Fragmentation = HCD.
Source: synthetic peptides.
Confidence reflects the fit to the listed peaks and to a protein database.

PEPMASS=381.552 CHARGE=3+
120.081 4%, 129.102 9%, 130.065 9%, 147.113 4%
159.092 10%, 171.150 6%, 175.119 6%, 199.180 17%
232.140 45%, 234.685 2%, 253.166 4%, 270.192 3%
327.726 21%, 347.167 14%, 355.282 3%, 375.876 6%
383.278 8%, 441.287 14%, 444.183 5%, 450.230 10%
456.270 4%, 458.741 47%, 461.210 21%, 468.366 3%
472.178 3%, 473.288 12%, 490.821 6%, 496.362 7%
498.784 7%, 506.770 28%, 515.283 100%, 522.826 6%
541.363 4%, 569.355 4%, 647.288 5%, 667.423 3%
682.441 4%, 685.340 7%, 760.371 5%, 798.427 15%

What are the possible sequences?
LLRIWNDGR (secure, 99%)

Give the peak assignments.
515.28 [y8++], 458.74 [y7++], 232.14 [y2], 506.77 [y8-NH3++], 461.21 [y4], 199.18 [a2], 347.17 [y3], 450.23 [y7-NH3++], 159.09 [W immonium], 383.28 [b3], 496.36 [b4], 175.12 [y1], 375.88 [p-NH3+++], 444.18 [y4-NH3], 760.37 [y6], 647.29 [y5], 682.44 [b5], 456.27 [internal RIW], 569.36 [internal LRIW], 270.19 [internal LR], 355.28 [a3], 468.37 [a4]

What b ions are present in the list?
b3, b4 and b5.

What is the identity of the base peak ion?
What appears at m/z 515.283 is y8++, namely the last 8 residues (LRIWNDGR), charge 2+.